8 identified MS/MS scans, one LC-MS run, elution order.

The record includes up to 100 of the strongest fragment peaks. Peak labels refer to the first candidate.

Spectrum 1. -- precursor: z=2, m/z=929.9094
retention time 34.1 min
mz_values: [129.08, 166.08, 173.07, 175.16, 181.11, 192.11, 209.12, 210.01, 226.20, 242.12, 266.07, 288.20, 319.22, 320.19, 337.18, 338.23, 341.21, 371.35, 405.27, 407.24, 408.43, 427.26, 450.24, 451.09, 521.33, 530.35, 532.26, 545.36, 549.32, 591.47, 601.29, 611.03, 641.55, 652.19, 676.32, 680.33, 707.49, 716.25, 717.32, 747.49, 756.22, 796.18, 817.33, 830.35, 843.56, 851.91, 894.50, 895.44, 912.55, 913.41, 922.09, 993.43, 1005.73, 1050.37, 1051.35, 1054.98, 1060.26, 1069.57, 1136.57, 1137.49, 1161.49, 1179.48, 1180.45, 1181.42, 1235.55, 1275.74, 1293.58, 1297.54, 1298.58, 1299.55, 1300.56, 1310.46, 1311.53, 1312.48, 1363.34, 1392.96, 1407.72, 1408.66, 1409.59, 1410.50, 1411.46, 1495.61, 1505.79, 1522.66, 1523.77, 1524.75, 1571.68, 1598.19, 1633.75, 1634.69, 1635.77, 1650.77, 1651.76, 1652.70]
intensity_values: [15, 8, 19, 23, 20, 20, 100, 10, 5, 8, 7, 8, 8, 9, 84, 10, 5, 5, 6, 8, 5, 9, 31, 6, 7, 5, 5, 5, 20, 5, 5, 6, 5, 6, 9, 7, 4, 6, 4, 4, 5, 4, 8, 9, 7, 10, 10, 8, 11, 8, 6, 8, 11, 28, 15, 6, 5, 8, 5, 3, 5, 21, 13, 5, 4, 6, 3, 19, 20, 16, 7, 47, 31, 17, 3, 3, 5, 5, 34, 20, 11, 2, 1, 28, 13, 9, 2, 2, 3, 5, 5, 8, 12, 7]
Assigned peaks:
y1 +R	175.16
y3 +HD	427.26
y4 +C	530.35
y5 +W	716.25
y6 +N	830.35
y7 +Y	993.43
y8 +G	1050.37
y9 +E	1179.48
y10 +M	1310.46
y11 +V	1409.59
y12 +L	1522.66
y13 +Q	1650.77
y14²⁺ +H	894.50
b2 +AH	209.12
b3 +Q	337.18
b4 +L	450.24
b5 +V	549.32
b6 +M	680.33
y9-H2O	1161.49
y10-NH3	1293.58
y13-NH3	1633.75
b2-NH3	192.11
b3-H2O	319.22
b3-NH3	320.19
b5-NH3	532.26
a2	181.11
a5	521.33
b4 isotope	451.09
y8 isotope	1051.35
y9 isotope	1180.45
y10 isotope	1311.53
y11 isotope	1410.50
y12 isotope	1523.77
Putative peptide: AHQLVMEGYNWCHDR
Match confidence: 90%
Other contenders: none close

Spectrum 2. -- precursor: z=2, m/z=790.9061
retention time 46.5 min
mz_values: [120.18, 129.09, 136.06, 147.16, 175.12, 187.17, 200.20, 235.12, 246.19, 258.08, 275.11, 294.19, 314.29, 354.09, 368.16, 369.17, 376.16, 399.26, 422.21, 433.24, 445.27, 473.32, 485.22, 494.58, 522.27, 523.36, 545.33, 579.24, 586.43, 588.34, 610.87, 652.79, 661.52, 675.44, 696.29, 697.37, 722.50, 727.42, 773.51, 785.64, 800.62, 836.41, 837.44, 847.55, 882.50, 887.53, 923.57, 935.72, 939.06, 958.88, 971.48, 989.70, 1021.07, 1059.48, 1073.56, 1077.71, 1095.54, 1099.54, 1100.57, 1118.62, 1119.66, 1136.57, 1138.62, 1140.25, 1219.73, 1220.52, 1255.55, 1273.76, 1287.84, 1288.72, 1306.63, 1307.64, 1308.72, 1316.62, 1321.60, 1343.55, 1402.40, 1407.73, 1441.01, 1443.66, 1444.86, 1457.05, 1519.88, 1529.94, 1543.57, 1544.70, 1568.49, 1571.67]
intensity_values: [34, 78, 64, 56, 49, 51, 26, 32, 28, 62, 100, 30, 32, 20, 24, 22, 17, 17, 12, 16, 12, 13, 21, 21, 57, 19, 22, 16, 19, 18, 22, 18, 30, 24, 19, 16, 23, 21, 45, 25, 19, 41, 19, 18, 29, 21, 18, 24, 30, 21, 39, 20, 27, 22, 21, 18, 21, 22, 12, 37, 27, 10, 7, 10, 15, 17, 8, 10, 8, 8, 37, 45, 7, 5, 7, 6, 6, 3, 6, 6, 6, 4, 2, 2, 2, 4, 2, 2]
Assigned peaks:
y1 +K	147.16
y2 +F	294.19
y4 +PM	522.27
y6 +CA	696.29
y10	1118.62
y11 +T	1219.73
y12 +S	1306.63
y13 +H	1443.66
y13²⁺	722.50
b2 +HH	275.11
b10	1059.48
y1-H2O	129.09
b4-H2O	445.27
b11-H2O	1138.62
imm. F	120.18
y4 isotope	523.36
y10 isotope	1119.66
Putative peptide: HHSTPLIVCAPMFK
Match confidence: 90%
Other contenders: none close

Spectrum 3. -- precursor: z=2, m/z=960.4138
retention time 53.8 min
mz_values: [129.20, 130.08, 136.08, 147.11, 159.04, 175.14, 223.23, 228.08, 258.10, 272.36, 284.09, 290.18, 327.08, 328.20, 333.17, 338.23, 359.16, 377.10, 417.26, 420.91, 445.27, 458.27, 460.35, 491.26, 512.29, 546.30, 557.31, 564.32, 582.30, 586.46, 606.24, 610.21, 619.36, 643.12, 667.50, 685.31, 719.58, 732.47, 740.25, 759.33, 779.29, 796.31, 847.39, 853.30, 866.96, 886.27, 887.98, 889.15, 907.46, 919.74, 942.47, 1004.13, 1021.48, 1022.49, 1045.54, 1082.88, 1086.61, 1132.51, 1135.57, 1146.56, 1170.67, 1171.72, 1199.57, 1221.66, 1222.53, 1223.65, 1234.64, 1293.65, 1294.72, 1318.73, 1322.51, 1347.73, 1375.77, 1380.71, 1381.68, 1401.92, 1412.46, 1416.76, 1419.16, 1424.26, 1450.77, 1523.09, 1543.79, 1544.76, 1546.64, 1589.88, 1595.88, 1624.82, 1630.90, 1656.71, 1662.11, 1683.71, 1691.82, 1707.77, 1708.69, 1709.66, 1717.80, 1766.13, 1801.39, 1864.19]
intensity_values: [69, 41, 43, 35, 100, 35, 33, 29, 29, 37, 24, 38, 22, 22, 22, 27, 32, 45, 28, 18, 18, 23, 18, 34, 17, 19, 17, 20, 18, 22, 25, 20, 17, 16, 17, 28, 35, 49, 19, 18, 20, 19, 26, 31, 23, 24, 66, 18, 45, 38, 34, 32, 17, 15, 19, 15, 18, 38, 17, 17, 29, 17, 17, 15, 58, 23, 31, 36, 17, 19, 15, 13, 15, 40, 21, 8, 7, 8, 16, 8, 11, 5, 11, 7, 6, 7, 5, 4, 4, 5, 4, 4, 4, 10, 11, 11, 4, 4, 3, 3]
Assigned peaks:
y1 +K	147.11
y2 +W	333.17
y4 +SA	491.26
y5 +D	606.24
y8 +STI	907.46
y9 +N	1021.48
y10 +N	1135.57
y11 +S	1222.53
y12 +A	1293.65
y13 +S	1380.71
y14 +Y	1543.79
y15 +S	1630.90
b2 +WC	290.18
b3 +S	377.10
y1-H2O	129.20
y8-H2O²⁺	445.27
b3-H2O	359.16
b5-NH3	610.21
b13-NH3	1412.46
a4	512.29
imm. Y	136.08
y11 isotope	1223.65
y12 isotope	1294.72
y13 isotope	1381.68
y14 isotope	1544.76
Putative peptide: WCSYSASNNSTIDSAWK
Match confidence: 90%
Other contenders: none close

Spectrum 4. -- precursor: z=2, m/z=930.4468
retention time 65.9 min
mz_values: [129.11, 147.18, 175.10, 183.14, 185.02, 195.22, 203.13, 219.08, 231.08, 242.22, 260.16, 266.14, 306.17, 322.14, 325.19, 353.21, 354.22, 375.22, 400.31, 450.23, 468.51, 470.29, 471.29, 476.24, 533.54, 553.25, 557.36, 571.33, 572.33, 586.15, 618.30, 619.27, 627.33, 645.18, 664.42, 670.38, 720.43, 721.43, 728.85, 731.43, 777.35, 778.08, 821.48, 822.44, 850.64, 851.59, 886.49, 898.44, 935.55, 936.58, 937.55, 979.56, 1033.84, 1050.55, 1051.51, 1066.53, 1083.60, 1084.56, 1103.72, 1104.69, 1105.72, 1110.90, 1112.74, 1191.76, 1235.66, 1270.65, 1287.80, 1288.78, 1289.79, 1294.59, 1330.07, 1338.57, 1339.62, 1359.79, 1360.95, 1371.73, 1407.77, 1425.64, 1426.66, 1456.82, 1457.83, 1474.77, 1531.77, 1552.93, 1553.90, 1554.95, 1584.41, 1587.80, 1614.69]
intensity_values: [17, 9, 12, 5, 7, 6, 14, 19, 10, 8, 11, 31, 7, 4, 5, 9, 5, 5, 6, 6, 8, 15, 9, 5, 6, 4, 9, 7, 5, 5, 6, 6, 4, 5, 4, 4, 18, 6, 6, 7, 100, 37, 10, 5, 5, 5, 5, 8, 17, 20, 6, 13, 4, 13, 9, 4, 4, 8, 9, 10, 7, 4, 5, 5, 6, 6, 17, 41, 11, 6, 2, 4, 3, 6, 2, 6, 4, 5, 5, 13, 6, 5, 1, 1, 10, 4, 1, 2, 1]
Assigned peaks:
y1 +K	147.18
y3 +DI	375.22
y4 +T	476.24
y6 +PF	720.43
y7 +T	821.48
y9 +SA	979.56
y10 +A	1050.55
y12 +GQ	1235.66
y12²⁺	618.30
y13 +C	1338.57
y14 +S	1425.64
y1-H2O	129.11
y2-H2O	242.22
y14-H2O	1407.77
y15-H2O²⁺	778.08
b2-H2O	183.14
b7-H2O	664.42
a3 or y2	260.16
y6 isotope	721.43
y7 isotope	822.44
y10 isotope	1051.51
y13 isotope	1339.62
y14 isotope	1426.66
Putative peptide: LSSFSCGQASATPFTDIK
Match confidence: 90%
Other contenders: none close

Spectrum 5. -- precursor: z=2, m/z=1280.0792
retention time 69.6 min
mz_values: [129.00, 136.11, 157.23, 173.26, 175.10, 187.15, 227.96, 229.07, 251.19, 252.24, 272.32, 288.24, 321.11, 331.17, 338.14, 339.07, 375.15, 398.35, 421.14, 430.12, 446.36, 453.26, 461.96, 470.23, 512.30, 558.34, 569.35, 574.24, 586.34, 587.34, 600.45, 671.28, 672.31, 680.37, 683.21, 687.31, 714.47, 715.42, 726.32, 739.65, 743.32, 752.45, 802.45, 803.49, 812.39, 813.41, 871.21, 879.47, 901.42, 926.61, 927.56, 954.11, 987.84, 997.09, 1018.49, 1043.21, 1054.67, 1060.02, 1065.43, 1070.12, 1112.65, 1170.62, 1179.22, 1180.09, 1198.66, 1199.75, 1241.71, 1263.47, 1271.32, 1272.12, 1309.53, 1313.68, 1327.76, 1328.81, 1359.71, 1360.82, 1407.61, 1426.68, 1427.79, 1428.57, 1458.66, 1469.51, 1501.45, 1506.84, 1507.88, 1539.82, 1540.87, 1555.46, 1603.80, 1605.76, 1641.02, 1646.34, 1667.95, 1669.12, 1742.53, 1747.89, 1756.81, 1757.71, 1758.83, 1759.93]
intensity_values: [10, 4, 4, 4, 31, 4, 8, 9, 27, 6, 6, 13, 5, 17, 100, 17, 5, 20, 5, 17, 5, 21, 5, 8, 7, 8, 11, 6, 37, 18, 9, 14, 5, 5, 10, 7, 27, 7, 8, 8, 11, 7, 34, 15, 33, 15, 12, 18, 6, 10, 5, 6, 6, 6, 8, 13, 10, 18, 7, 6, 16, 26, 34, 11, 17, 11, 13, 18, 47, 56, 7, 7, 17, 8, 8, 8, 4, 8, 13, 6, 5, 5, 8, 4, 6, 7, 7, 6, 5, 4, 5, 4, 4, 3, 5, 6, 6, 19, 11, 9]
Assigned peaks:
y2 +YR	338.14
y3 +D	453.26
y6 +MVE	812.39
y14	1757.71
y14²⁺	879.47
y19²⁺	1179.22
b3 +SDQ	331.17
b5 +SR	574.24
b7 +LD	802.45
b9 +SE	1018.49
b15	1747.89
y2-NH3	321.11
b11-H2O	1241.71
y1 or a2	175.10
precursor-H2O²⁺	1271.32
imm. Y	136.11
b7 isotope	803.49
y6 isotope	813.41
y14 isotope	1758.83
Putative peptide: SDQSRLDSELKNMQDMVEDYR
Match confidence: 99%
Other contenders: none close

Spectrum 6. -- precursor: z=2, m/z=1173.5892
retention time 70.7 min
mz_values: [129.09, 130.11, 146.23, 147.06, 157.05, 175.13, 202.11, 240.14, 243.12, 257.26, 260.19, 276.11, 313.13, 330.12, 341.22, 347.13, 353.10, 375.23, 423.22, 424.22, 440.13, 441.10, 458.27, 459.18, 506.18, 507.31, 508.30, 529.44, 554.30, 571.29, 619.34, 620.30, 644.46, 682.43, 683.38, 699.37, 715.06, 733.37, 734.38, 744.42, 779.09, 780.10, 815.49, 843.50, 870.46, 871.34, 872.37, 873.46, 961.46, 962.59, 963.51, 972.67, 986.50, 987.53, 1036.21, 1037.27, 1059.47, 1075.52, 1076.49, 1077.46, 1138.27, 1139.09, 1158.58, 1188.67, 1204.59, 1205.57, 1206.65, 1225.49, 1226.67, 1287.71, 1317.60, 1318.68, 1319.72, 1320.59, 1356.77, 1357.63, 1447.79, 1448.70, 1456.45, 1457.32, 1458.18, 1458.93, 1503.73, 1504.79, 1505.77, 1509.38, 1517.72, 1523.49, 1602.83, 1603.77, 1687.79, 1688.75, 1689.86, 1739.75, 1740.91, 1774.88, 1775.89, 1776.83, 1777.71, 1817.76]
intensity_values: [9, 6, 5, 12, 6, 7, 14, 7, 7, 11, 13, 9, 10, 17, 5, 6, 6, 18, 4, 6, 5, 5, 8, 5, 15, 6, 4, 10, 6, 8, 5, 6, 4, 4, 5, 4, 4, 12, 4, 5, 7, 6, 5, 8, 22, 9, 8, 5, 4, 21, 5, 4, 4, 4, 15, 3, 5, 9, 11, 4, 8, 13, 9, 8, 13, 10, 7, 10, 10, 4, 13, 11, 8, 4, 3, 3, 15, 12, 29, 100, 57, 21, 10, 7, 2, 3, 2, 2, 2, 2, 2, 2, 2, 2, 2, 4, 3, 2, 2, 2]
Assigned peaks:
y1 +R	175.13
y4 +LIQ	529.44
y5 +D	644.46
y8 +EAK	972.67
y10 +SE	1188.67
y11 +V	1287.71
y14 +VTD	1602.83
y15²⁺ +H	870.46
y17²⁺ +PS	962.59
y18²⁺ +F	1036.21
b2 +FQ	276.11
b3 +F	423.22
b6 +PSH	744.42
b9 +VTD	1059.47
b10 +V	1158.58
b16	1817.76
y1-H2O	157.05
b12-H2O	1356.77
a7	815.49
y7 or b7	843.50
y13 or b13	1503.73
y14 isotope	1603.77
Putative peptide: FQFPSHVTDVSEEAKDLIQR
Match confidence: 90%
Other contenders: none close

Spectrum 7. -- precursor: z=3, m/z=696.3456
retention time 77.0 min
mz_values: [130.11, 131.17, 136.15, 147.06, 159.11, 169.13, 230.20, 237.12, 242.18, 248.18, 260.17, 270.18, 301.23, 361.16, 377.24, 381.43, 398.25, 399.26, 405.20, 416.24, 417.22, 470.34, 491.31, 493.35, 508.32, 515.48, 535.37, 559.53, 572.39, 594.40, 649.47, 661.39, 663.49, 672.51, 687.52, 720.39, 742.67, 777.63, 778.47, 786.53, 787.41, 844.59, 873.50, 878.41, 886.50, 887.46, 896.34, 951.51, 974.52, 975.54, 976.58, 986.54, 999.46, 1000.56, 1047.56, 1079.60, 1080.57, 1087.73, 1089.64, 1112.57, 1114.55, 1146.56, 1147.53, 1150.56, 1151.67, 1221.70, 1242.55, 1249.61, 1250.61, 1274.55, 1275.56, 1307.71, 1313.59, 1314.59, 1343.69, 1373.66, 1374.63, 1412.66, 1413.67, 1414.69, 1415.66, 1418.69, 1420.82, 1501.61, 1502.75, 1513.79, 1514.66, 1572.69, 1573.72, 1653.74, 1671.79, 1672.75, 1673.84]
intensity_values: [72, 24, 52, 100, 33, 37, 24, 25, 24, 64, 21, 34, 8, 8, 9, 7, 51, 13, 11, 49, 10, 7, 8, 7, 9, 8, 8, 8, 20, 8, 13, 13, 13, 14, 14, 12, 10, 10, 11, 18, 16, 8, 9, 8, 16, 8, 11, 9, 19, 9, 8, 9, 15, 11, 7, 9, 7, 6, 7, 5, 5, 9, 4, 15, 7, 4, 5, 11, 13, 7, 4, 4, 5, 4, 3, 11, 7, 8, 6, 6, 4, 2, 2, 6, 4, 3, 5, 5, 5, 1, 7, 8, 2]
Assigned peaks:
y1 +Q	147.06
y2 +T	248.18
y4 +PA	416.24
b2 +SA	159.11
b3 +T	260.17
b8	896.34
b11 +LQH	1274.55
b12 +V	1373.66
b12²⁺	687.52
b13 +Q	1501.61
b14 +A	1572.69
b15 +V	1671.79
y1-NH3	130.11
y2-H2O	230.20
y3-H2O	301.23
y4-H2O	398.25
b3-H2O	242.18
b4-H2O	405.20
b8-H2O	878.41
b15-H2O	1653.74
imm. Y	136.15
y4 isotope	417.22
b11 isotope	1275.56
b12 isotope	1374.63
b13 isotope	1502.75
b14 isotope	1573.72
b15 isotope	1672.75
Putative peptide: SATYCEQLLQHVQAVPATQ
Match confidence: 90%
Other contenders: none close

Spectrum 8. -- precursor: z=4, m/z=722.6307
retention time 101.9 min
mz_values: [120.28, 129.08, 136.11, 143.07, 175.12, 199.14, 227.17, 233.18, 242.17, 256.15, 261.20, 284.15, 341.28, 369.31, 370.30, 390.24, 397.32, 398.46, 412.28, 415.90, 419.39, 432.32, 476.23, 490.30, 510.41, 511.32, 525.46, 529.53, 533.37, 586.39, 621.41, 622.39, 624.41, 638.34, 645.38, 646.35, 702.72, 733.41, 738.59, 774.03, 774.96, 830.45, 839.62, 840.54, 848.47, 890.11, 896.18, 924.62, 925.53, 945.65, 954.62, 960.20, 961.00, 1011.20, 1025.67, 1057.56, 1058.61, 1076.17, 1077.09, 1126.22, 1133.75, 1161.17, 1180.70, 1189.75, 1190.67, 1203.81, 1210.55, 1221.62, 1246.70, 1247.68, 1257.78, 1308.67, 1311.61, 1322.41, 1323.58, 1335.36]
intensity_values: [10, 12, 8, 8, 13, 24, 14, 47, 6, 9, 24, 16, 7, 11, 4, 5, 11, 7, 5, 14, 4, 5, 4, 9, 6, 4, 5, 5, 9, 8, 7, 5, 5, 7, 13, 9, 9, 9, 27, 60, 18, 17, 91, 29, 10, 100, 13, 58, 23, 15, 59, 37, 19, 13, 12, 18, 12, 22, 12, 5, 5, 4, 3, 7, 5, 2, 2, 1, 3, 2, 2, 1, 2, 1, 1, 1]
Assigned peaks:
y1 +R	175.12
y3 +QE	432.32
y4 +T	533.37
y6 +SL	733.41
y7 +P	830.45
y7²⁺	415.90
y10 +SES	1133.75
y11²⁺ +R	645.38
y13²⁺ +AD	738.59
y14²⁺ +A	774.03
y15²⁺ +M	839.62
y16²⁺ +I	896.18
y17²⁺ +G	924.62
y18²⁺ +A	960.20
y19²⁺ +M	1025.67
y20²⁺ +T	1076.17
y22²⁺ +AV	1161.17
y23²⁺ +G	1189.75
b2 +LI	227.17
b3 +G	284.15
b4 +I	397.32
b5 +I	510.41
b7 +GA	638.34
y23-H2O²⁺	1180.70
a3	256.15
a2 or b4²⁺	199.14
a4 or b8²⁺	369.31
Putative peptide: LIGIIGAVTMAGIMAADRSESPSLTQER
Match confidence: 99%
Other contenders: none close

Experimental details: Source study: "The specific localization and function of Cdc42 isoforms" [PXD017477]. organism=Homo sapiens. The proteins underwent trypsin digestion. Spectra were recorded on Orbitrap Fusion using HCD fragmentation. Low-resolution MS/MS; allow 0.5 m/z on fragment masses.